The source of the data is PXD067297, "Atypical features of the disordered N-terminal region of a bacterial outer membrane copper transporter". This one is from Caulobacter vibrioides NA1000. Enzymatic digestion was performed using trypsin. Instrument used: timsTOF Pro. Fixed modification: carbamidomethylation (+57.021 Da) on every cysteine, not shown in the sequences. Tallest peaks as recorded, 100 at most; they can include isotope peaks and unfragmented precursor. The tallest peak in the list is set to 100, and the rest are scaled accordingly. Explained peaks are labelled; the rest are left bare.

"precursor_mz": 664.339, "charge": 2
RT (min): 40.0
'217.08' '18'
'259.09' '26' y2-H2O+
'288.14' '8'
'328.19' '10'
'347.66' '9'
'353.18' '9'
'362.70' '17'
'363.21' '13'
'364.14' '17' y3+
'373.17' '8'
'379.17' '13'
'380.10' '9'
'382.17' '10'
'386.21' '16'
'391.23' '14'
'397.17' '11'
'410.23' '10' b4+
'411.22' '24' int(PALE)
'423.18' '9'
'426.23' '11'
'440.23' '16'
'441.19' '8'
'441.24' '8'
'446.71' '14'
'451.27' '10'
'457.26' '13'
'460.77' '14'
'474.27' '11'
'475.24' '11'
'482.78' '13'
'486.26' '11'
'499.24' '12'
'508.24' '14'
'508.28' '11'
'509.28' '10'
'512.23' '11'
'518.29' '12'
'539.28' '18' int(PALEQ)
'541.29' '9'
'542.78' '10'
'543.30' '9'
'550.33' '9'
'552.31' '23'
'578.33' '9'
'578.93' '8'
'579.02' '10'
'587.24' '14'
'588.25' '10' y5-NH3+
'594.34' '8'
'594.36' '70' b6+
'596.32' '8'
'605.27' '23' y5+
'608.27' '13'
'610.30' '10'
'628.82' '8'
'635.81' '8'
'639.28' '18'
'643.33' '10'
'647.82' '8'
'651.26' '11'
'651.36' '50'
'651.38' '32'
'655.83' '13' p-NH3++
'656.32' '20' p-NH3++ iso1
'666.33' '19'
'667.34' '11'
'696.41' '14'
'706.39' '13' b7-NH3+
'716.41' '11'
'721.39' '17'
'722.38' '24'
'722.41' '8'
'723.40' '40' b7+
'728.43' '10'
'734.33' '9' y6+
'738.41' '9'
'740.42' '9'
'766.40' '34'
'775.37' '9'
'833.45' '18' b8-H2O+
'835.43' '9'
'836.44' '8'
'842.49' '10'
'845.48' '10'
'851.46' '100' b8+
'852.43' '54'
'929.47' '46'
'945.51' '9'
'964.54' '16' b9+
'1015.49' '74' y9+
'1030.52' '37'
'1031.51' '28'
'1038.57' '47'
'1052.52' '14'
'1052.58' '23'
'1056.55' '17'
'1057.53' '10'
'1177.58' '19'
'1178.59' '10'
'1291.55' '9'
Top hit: QIAPALEQLSEE (prob. 0.98)
Theoretical neutral mass: 1326.6667 Da
Backbone bonds with an ion: 6 of 11
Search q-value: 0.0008
Taxon: Caulobacter vibrioides
Observed mass: 1326.663 Da
Specificity: one end was not made by the enzyme